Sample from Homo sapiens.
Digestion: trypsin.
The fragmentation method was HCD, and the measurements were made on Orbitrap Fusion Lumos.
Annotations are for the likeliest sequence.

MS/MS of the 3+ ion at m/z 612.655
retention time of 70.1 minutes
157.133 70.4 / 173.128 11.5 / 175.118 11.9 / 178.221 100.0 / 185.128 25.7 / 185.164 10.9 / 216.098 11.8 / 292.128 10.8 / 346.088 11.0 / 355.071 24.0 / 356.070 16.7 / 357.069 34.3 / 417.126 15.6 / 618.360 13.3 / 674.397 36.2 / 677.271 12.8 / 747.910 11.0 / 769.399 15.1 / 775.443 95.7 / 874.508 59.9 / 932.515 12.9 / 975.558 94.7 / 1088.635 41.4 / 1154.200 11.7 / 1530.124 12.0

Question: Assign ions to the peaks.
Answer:
mz,ion
157.133,a2
175.118,y1
185.128,b2
346.088,internal DDD
417.126,internal ADDD
618.360,y10^2
674.397,y5
775.443,y6
874.508,y7
975.558,y8
1088.635,y9

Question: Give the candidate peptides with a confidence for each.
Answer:
1. ALADDDFLTVTGK(+114.04)TVR	99%